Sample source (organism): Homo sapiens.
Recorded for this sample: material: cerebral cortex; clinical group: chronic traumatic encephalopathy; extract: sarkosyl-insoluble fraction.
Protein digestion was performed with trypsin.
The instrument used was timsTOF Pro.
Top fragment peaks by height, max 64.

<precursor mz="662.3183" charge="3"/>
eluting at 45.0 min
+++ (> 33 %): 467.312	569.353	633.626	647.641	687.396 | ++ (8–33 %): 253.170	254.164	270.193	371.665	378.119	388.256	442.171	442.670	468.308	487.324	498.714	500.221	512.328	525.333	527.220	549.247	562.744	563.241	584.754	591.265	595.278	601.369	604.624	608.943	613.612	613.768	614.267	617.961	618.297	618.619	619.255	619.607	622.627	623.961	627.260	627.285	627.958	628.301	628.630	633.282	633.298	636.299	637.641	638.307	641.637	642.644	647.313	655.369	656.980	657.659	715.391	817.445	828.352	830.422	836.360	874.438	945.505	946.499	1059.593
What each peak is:
mz,ion
817.445,y7
601.369,y5
270.193,b2
487.324,y4
388.256,y3
945.505,y8
614.267,y10++ 13C
613.768,y10++
253.170,b2-NH3
584.754,b9++
Suggested sequence: LRPQTYDLQESNVQLK and an iron(III) ion in place of three protons (+52.911 Da), position not fixed by the fragments, probability 40%
Measured neutral mass: 1983.933 Da